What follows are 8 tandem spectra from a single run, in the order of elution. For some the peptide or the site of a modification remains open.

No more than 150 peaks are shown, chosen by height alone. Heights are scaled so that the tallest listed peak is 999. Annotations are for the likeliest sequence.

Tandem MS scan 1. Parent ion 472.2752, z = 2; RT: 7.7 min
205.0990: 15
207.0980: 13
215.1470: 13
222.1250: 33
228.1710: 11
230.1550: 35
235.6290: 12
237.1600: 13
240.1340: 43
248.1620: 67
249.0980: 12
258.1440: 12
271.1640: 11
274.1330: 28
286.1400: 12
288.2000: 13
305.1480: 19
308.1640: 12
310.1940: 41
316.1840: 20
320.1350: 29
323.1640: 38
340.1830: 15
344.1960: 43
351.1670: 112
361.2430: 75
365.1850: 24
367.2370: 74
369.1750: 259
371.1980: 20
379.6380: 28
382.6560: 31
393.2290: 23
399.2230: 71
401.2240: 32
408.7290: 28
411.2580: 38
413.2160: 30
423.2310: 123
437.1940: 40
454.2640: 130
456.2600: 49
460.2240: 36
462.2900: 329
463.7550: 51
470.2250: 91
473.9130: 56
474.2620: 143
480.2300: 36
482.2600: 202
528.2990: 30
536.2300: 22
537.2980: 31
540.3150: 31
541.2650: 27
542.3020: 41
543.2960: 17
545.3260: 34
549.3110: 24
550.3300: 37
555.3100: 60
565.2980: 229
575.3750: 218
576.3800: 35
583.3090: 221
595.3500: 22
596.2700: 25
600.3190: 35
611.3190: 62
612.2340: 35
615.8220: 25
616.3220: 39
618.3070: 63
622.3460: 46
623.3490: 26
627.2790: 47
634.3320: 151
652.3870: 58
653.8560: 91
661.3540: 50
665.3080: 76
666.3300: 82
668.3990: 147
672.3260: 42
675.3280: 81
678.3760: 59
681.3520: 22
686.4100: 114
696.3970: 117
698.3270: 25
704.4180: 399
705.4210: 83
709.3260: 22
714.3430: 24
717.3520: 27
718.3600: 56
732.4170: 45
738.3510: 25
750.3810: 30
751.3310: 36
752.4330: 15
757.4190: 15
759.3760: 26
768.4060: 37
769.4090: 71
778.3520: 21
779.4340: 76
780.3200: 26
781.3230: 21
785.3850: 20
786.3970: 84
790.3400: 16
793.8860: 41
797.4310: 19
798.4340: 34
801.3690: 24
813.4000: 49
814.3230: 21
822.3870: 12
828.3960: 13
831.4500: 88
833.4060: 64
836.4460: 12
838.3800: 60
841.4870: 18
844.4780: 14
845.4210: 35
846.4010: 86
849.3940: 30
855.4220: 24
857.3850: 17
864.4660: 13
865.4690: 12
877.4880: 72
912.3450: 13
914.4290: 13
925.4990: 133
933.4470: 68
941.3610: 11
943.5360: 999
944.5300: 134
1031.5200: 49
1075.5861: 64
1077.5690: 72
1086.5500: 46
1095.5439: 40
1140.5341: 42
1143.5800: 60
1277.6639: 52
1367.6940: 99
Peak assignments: y2 248.1620, y3 361.2430, y4 462.2900, y5 575.3750, y6 704.4180, b2 240.1340, b3 369.1750, b4 482.2600, b5 583.3090, b6 696.3970, b7 797.4310, b7++ 399.2230, y6-H2O 686.4100, y6-NH3++ 344.1960, b2-H2O 222.1250, b3-H2O 351.1670, b5-H2O 565.2980, b6-H2O 678.3760, b6-NH3++ 340.1830, b7-H2O 779.4340, a4 454.2640, a5 555.3100, a6 668.3990, precursor-NH3++ 463.7550, internal-TIT 316.1840, y5 isotope 576.3800, y6 isotope 705.4210
Ranked matches:
- (-18.01)-EKEITITK (prob. 0.75)

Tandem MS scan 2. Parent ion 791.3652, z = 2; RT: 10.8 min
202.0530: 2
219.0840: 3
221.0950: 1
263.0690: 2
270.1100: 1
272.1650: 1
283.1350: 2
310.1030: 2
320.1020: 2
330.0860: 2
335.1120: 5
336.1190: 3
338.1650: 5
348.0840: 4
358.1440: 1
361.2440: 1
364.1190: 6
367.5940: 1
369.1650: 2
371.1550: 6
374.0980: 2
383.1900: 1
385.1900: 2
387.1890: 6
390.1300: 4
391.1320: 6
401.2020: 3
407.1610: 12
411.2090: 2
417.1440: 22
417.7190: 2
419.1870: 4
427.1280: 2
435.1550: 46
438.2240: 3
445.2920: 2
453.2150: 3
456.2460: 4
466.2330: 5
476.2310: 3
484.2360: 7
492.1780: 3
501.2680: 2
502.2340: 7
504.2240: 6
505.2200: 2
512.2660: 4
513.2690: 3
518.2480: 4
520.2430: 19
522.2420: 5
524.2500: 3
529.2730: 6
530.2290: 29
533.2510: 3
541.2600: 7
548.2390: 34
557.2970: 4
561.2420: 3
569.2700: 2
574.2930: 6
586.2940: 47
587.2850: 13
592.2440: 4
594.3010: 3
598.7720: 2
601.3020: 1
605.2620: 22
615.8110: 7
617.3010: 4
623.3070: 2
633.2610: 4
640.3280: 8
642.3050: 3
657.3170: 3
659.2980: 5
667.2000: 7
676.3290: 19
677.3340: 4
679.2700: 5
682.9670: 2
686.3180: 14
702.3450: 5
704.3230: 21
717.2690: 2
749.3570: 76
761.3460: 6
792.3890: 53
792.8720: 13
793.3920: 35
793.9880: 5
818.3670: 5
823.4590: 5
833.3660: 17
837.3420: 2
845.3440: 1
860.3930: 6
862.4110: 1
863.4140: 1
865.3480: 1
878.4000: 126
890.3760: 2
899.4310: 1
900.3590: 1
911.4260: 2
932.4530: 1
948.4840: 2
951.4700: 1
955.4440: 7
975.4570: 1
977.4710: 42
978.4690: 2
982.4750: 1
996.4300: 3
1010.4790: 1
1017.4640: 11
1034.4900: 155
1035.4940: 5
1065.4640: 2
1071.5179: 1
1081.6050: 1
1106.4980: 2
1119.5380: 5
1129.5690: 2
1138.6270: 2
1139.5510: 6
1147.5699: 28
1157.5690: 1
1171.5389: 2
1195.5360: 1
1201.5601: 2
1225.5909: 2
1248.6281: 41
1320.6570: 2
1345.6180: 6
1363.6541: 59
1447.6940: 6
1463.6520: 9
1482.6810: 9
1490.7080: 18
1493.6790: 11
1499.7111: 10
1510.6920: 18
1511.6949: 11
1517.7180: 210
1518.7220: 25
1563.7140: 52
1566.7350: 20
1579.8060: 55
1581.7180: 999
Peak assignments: y4 529.2730, y5 586.2940, y6 749.3570, y7 878.4000, y8 977.4710, y9 1034.4900, y10 1147.5699, y10++ 574.2930, y11 1248.6281, y12 1363.6541, y13 1510.6920, b2 219.0840, b4 435.1550, b5 548.2390, b6 605.2620, b7 704.3230, b8 833.3660, b9 996.4300, y5-NH3 569.2700, y7-H2O 860.3930, y9-NH3 1017.4640, y10-H2O 1129.5690, y11-H2O++ 615.8110, y12-H2O 1345.6180, y13-NH3 1493.6790, b3-CH4SO 270.1100, b4-CH4SO 371.1550, b4-H2O 417.1440, b5-H2O 530.2290, b6-CH4SO 541.2600, b7-CH4SO 640.3280, b7-H2O 686.3180, a4 407.1610, a5 520.2430, a7 676.3290, precursor 1581.7180, internal-M(+15.99)DT 364.1190, internal-DTLG 387.1890, a7 isotope 677.3340, y8 isotope 978.4690, y9 isotope 1035.4940, y13 isotope 1511.6949
Ranked matches:
- AM(+15.99)DTLGVEYGD(-18.01)KER (prob. 0.60)
- AM(+15.99)DTLGVEYGDKE(-18.01)R (prob. 0.20)
The doubt is over which residue is modified.

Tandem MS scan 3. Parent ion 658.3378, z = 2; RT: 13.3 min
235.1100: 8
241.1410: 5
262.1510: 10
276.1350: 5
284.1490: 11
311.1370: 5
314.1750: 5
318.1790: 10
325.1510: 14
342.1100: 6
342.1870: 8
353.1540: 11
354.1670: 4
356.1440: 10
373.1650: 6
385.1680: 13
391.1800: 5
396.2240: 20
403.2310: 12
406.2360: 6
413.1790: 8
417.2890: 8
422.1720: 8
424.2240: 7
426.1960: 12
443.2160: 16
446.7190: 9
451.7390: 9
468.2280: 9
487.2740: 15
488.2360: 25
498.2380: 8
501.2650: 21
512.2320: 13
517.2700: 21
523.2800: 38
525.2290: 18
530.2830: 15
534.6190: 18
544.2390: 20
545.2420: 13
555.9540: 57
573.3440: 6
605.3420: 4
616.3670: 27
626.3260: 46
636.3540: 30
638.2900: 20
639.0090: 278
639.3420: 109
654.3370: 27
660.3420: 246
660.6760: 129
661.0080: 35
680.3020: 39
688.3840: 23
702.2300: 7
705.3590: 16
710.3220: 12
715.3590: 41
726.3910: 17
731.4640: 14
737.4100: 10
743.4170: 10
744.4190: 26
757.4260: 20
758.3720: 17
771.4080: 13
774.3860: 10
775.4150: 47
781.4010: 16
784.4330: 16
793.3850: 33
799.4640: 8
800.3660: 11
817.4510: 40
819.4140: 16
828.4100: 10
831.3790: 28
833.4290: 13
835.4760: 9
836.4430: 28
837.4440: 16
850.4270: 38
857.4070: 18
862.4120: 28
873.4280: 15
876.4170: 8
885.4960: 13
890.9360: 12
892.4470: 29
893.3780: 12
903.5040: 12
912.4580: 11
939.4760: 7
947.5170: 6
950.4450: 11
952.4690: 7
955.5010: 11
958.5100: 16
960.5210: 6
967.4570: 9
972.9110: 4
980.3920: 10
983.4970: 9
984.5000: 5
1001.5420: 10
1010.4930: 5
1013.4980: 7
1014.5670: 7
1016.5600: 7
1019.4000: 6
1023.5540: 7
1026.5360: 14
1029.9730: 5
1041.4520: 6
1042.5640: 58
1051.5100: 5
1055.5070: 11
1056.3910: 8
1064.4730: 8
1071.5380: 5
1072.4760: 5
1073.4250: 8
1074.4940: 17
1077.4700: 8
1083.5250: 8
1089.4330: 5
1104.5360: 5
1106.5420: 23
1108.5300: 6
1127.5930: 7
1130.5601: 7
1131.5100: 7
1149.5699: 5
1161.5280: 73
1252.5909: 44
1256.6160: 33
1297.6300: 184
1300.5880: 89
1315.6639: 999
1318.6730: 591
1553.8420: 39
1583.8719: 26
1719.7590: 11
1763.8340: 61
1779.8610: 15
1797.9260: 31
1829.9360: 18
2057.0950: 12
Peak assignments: y3 318.1790, y6 680.3020, y7 793.3850, y8 892.4470, b3 325.1510, b4 424.2240, b5 523.2800, b7 737.4100, b10 1055.5070, a4 396.2240, precursor 1315.6639
Ranked matches:
- QVD(-18.01)VVITC(+57.02)TGNK (prob. 0.30)

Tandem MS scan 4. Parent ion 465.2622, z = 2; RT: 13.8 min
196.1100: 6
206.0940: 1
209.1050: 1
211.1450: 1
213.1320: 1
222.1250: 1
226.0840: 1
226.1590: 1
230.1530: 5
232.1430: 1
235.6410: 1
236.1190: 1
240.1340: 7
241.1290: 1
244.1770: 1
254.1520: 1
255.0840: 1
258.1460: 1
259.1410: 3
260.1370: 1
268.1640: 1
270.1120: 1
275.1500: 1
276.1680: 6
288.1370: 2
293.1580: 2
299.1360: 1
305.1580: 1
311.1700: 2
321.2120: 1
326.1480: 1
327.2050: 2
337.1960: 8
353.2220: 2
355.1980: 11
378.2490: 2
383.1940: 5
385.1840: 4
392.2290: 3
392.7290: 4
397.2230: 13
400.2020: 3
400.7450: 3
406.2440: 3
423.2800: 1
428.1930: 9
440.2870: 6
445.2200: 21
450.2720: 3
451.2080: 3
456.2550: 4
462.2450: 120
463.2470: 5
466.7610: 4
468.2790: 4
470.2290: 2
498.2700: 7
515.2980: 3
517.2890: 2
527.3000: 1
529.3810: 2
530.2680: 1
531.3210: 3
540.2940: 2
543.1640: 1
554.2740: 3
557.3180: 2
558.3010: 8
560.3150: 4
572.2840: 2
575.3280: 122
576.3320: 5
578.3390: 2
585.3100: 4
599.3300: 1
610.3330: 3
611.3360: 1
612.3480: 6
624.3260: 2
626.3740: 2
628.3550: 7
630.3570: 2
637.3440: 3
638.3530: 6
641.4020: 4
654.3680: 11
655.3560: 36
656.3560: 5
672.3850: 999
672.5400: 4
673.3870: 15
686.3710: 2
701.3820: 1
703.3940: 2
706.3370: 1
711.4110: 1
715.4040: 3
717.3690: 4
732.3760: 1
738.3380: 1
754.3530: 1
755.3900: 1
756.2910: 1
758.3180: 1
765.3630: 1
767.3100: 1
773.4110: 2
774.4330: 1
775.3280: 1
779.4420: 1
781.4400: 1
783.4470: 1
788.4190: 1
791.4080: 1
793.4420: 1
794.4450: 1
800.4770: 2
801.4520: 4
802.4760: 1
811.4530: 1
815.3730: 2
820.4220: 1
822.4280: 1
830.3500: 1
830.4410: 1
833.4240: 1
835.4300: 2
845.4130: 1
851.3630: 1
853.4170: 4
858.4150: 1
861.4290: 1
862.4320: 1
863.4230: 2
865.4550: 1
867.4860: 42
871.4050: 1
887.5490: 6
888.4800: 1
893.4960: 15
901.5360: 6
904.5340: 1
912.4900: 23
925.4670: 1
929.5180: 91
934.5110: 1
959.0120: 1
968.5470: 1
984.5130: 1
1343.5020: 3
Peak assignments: y2 276.1680, y3 462.2450, y4 575.3280, y5 672.3850, y6 800.4770, y6++ 400.7450, b2 258.1460, b3 355.1980, b4 468.2790, b5 654.3680, y2-NH3 259.1410, y3-NH3 445.2200, y4-H2O 557.3180, y4-NH3 558.3010, y5-NH3 655.3560, y6-NH3 783.4470, y6-NH3++ 392.2290, b2-H2O 240.1340, b4-H2O 450.2720, b5-NH3 637.3440, a2 230.1530, a3 327.2050, a4 440.2870, precursor-H2O++ 456.2550, precursor 929.5180, internal-PI 211.1450, internal-WT 288.1370, internal-PIW 397.2230, internal-PIWT 498.2700, y3 isotope 463.2470, y4 isotope 576.3320, y5-NH3 isotope 656.3560, y5 isotope 673.3870
Ranked matches:
- (+27.99)-TKPIWTR (prob. 0.85)

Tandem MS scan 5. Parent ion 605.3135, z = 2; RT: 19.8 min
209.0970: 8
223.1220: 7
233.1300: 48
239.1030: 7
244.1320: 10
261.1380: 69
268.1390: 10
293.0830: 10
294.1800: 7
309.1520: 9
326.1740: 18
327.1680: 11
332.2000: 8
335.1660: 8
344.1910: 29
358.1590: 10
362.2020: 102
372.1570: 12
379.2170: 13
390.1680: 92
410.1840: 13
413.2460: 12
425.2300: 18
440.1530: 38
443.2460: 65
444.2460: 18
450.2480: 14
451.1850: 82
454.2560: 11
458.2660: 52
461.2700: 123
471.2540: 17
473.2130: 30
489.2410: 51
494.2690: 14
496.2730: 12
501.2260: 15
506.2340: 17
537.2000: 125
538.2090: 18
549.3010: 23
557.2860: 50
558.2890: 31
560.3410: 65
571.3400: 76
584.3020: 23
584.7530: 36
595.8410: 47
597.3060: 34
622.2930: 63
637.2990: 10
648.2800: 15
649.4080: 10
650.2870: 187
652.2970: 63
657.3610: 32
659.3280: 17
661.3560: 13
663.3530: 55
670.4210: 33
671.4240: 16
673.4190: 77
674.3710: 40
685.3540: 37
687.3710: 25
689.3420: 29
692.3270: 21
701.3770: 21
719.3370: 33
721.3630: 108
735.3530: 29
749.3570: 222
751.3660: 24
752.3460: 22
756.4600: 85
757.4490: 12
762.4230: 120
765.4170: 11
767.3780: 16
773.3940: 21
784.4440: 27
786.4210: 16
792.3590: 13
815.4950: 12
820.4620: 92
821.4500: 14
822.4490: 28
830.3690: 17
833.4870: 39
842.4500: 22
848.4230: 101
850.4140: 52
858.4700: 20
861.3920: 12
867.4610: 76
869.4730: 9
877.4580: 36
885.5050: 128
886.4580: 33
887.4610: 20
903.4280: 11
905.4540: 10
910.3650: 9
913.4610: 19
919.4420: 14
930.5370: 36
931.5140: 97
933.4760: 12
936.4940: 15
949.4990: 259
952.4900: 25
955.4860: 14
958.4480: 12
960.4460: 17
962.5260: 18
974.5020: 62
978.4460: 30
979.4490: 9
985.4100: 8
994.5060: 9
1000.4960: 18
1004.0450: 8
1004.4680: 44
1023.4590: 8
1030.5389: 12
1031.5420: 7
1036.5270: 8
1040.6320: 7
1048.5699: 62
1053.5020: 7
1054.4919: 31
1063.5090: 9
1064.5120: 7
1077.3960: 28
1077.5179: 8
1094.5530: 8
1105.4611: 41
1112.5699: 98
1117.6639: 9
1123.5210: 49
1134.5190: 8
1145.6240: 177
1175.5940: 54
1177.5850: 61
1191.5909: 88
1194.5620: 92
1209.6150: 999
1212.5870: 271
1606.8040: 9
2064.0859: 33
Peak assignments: y3 362.2020, y4 461.2700, y5 560.3410, y6 673.4190, y7 820.4620, y8 949.4990, y9 1112.5699, b3 390.1680, b4 537.2000, b5 650.2870, b6 749.3570, b7 848.4230, b9 1063.5090, y2-NH3 244.1320, y3-H2O 344.1910, y7-CH4SO 756.4600, y8-CH4SO 885.5050, y9-CH4SO 1048.5699, y9-H2O 1094.5530, b3-H2O 372.1570, b6-CH4SO 685.3540, a2 233.1300, a5 622.2930, a6 721.3630, precursor 1209.6150, internal-EM(+15.99)LV 489.2410, b9 isotope 1064.5120
Ranked matches:
- PYEM(+15.99)LVVTNK (prob. 0.99)

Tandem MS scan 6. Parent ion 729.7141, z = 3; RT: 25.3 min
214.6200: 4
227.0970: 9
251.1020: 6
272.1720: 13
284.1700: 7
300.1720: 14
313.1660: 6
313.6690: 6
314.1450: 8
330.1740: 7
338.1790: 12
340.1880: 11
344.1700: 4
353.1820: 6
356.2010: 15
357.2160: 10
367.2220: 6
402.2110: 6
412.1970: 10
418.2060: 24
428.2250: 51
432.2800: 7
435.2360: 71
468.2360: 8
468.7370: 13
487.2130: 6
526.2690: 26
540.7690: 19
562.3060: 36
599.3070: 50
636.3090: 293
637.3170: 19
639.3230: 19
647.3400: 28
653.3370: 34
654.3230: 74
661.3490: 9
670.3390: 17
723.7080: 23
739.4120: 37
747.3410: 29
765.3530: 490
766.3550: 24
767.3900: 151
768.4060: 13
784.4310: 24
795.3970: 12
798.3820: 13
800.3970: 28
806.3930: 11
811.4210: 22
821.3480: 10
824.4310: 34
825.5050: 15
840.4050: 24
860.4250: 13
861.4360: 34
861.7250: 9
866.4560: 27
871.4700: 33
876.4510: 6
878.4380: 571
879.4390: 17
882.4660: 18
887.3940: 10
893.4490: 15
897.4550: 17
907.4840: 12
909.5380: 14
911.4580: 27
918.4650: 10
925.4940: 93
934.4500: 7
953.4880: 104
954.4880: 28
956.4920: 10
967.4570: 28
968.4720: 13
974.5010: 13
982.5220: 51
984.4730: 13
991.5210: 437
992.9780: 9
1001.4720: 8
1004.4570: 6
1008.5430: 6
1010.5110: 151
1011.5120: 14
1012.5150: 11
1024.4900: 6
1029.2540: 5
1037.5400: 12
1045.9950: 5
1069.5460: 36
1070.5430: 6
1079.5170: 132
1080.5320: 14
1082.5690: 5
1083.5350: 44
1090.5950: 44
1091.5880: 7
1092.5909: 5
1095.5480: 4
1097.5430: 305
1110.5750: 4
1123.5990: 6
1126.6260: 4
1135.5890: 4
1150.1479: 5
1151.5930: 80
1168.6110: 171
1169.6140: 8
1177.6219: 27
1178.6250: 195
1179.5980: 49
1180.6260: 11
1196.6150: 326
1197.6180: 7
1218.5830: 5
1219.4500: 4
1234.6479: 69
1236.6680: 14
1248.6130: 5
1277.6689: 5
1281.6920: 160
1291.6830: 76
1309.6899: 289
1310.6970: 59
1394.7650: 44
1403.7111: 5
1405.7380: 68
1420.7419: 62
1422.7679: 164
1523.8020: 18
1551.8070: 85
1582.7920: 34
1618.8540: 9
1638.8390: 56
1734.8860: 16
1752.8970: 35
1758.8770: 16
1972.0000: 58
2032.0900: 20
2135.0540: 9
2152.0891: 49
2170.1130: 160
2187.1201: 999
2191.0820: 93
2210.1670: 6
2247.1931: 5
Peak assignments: y2 338.1790, y3 435.2360, y5 636.3090, y6 765.3530, y7 878.4380, y8 991.5210, y9 1090.5950, y10 1177.6219, y11 1234.6479, y12 1420.7419, b3 428.2250, b3++ 214.6200, b5 654.3230, b7 953.4880, b8 1010.5110, b9 1097.5430, b10 1196.6150, b11 1309.6899, b12 1422.7679, b13 1551.8070, b14 1638.8390, b15 1752.8970, b16++ 925.4940, y3-NH3 418.2060, y6-H2O 747.3410, y7-H2O 860.4250, y8-NH3 974.5010, y12-NH3 1403.7111, b7-H2O++ 468.2360, b7-NH3++ 468.7370, b9-H2O 1079.5170, b9-NH3++ 540.7690, b10-NH3 1179.5980, b11-H2O 1291.6830, b12-NH3 1405.7380, b14-NH3++ 811.4210, b15-H2O 1734.8860, a9 1069.5460, a10 1168.6110, a11 1281.6920, precursor-H2O+++ 723.7080, precursor 2187.1201, internal-LW 300.1720, internal-PEL 340.1880, internal-GSVL 357.2160, internal-PELW 526.2690, y5 isotope 637.3170, y6 isotope 766.3550, y7 isotope 879.4390, b7 isotope 954.4880, b8 isotope 1011.5120, b8 2nd isotope 1012.5150, a9 isotope 1070.5430, a10 isotope 1169.6140, b10 isotope 1197.6180, b11 isotope 1310.6970
Ranked matches:
- RK(+27.99)DPELWGSVLLESNPYR (prob. 0.70)
- (+27.99)-RKDPELWGSVLLESNPYR (prob. 0.15)
The doubt is over which residue is modified.

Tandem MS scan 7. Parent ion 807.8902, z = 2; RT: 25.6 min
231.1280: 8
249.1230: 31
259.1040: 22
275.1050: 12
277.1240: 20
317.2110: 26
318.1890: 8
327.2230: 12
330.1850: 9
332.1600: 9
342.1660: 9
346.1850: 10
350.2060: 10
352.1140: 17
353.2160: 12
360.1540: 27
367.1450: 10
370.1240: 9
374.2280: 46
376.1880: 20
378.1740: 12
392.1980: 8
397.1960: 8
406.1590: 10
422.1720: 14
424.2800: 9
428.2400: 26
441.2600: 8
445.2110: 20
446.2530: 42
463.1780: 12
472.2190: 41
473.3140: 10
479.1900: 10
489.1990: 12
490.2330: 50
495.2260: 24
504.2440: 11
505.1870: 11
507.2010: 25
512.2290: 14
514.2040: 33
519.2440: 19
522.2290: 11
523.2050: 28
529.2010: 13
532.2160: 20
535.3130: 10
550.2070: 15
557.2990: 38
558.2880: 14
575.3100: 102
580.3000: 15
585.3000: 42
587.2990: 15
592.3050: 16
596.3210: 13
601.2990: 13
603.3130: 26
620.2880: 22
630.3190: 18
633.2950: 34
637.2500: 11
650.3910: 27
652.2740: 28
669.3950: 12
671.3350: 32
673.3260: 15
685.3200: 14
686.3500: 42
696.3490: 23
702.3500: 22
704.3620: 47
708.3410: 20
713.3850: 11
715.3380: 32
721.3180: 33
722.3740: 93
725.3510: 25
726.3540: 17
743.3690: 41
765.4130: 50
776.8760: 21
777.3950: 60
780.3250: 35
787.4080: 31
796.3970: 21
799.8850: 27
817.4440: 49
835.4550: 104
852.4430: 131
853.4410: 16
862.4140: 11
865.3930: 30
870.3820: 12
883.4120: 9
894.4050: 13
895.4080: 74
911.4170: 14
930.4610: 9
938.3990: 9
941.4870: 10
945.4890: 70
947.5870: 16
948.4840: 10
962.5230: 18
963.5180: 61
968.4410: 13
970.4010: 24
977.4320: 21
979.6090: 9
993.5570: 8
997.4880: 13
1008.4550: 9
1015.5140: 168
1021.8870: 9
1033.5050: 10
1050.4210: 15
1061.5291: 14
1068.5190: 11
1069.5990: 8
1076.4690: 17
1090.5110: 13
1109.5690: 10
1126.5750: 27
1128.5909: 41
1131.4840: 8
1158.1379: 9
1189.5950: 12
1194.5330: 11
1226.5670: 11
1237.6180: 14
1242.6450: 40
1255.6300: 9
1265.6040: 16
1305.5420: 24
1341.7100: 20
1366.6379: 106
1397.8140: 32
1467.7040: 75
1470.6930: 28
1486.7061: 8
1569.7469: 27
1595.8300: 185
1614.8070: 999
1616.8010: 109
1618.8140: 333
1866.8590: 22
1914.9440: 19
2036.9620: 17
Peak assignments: y4 446.2530, y5 575.3100, y6 722.3740, y7 835.4550, y8 963.5180, y9 1126.5750, y10 1237.6180, y11 1366.6379, y12 1467.7040, b2 249.1230, b3 378.1740, b4 489.1990, b5 652.2740, b6 780.3250, y5-H2O 557.2990, y5-NH3 558.2880, y6-H2O 704.3620, y7-H2O 817.4440, y8-H2O 945.4890, y9-NH3 1109.5690, y12-H2O++ 725.3510, b3-H2O 360.1540, internal-FEE 406.1590, internal-LFEE 519.2440
Ranked matches:
- FTEE(-18.01)YQLFEELGK (prob. 0.60)
- FTE(-18.01)EYQLFEELGK (prob. 0.25)
The doubt is over which residue is modified.

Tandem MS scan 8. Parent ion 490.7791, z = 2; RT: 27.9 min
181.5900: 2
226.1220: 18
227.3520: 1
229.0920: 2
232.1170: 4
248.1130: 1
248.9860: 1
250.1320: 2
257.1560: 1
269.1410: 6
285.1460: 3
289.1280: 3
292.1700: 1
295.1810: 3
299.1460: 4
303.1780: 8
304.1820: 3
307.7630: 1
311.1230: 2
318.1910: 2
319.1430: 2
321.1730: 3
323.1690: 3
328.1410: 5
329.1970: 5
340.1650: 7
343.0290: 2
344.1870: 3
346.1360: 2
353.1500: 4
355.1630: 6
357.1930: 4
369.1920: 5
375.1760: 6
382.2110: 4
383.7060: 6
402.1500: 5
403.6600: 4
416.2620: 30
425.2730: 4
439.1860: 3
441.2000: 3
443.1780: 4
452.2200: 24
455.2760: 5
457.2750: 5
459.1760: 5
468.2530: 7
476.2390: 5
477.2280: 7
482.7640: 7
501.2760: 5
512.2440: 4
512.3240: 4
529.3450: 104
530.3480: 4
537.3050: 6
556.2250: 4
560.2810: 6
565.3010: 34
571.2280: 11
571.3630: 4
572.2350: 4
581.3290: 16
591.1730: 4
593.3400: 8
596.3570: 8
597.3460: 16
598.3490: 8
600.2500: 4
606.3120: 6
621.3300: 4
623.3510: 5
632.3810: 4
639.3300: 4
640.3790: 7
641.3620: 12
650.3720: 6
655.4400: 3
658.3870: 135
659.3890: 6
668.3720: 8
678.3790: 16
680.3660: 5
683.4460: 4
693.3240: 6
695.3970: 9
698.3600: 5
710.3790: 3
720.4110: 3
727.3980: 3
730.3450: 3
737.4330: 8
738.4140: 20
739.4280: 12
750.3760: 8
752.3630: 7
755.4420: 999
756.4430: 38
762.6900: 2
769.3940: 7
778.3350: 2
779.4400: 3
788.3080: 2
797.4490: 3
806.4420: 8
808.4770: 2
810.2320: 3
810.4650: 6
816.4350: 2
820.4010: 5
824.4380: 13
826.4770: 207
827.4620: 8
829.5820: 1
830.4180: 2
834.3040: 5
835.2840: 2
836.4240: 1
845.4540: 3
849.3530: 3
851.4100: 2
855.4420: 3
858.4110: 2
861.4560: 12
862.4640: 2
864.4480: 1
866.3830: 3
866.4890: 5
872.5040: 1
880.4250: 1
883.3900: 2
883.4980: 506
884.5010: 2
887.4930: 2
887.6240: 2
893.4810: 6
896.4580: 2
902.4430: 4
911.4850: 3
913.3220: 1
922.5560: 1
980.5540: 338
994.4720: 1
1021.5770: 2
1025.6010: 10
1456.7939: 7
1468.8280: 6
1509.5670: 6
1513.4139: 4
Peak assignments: y2 303.1780, y3 416.2620, y4 529.3450, y5 658.3870, y6 755.4420, y7 826.4770, y8 883.4980, b3 226.1220, b4 323.1690, b6 565.3010, b7 678.3790, b8 806.4420, y4-NH3 512.3240, y5-H2O 640.3790, y5-NH3 641.3620, y6-H2O 737.4330, y6-NH3 738.4140, y7-H2O 808.4770, a6 537.3050, precursor 980.5540, internal-GAPE 355.1630, internal-PELLQ 581.3290, y2 isotope 304.1820, y4 isotope 530.3480, y5 isotope 659.3890, y6 isotope 756.4430, y8 isotope 884.5010
Ranked matches:
- PGAPELLQR (prob. 0.99)

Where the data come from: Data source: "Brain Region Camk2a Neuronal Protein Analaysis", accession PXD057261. organism=Mus musculus. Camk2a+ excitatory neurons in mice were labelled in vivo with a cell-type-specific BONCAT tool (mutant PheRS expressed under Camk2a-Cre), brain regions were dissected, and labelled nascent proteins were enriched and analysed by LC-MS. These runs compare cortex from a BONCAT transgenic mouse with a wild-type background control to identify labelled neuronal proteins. Sample conditions: extract: BONCAT-labelled protein enrichment (DBCO beads). Cleaved with trypsin. The spectra were recorded on timsTOF Pro.